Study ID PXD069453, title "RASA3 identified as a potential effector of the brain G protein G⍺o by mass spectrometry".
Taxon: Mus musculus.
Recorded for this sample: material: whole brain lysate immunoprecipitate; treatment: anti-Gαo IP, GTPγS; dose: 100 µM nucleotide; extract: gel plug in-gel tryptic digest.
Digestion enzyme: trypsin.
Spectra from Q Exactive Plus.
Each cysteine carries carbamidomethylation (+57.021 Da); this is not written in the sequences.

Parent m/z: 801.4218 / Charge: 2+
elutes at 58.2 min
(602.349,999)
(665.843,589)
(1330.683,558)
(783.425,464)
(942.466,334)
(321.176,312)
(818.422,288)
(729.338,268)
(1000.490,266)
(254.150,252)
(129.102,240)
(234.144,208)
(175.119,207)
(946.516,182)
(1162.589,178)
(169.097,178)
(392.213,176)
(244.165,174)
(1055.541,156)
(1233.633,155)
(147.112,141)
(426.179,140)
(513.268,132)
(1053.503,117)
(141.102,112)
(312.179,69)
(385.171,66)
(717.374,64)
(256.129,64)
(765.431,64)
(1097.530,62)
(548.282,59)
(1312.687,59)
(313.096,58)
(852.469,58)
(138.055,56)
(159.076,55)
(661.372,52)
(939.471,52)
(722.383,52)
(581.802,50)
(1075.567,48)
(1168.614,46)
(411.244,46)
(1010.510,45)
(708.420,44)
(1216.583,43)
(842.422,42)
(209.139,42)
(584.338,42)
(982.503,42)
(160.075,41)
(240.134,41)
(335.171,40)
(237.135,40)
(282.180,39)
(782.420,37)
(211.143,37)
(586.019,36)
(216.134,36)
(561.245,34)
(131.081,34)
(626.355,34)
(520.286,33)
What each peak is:
y(6): 602.349
y(13)^2+: 665.843
y(13): 1330.683
y(3): 321.176
y(8): 818.422
b(10): 1000.490
b(3)-18: 254.150
y(1)-18: 129.102
y(2): 234.144
y(9): 946.516
y(11): 1162.589
int(PA): 169.097
y(4): 392.213
a(3): 244.165
y(12): 1233.633
y(1): 147.112
int(PASEK): 513.268
int(PA-28): 141.102
int(PASE): 385.171
y(7): 717.374
int(PAS): 256.129
b(2): 159.076
y(14)^2+: 722.383
y(11)^2+: 581.802
y(10): 1075.567
y(6)-18: 584.338
int(LPA): 282.180
int(LP): 211.143
y(2)-18: 216.134
a(2): 131.081
Rank 1: ASLPASEKTDPLASSK, 0.99
PTMs: none; Monoisotopic mass: 1600.8308 Da; Error: -1.1 ppm; Cleavages seen: 13 of 15; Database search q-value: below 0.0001; Organism: Mus musculus; Measured neutral mass: 1600.829 Da